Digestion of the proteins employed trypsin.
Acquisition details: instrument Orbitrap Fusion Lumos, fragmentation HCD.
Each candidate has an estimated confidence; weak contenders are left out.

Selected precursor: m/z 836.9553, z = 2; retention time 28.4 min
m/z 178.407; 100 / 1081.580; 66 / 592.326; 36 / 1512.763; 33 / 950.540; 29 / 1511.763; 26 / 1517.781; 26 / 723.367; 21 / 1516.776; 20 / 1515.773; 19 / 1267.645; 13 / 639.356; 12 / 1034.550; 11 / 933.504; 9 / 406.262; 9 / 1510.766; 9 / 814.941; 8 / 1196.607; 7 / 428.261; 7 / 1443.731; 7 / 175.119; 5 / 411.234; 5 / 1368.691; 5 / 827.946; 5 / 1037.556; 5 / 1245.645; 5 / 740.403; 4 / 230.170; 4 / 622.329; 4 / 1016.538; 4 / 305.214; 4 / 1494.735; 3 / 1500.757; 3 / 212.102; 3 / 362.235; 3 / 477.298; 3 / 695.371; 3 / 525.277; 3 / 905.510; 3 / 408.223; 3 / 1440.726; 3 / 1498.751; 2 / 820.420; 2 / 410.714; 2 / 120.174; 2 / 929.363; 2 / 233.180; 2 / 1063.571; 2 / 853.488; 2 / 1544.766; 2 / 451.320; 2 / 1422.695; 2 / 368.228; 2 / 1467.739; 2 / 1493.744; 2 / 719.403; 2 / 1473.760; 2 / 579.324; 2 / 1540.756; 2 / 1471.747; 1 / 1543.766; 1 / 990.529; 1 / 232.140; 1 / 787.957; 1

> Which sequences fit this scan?
[+304.2071]-TADMPLTPNPVGR
Certainty: confident, 99%

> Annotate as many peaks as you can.
175.119 (y1); 212.102 (int(PN)); 232.140 (y2); 305.214 (cleaved tag); 406.262 (b1); 408.223 (int(PNPV)); 411.234 (y4-NH3); 428.261 (y4); 477.298 (b2); 525.277 (y5-NH3); 592.326 (b3); 622.329 (y6-NH3); 639.356 (y6); 695.371 (a4); 723.367 (b4); 740.403 (y7); 820.420 (b5); 827.946 (precursor-H2O++); 853.488 (y8); 905.510 (a6); 933.504 (b6); 950.540 (y9); 1016.538 (b7-H2O); 1034.550 (b7); 1063.571 (y10-H2O); 1081.580 (y10); 1196.607 (y11); 1245.645 (b9); 1267.645 (y12)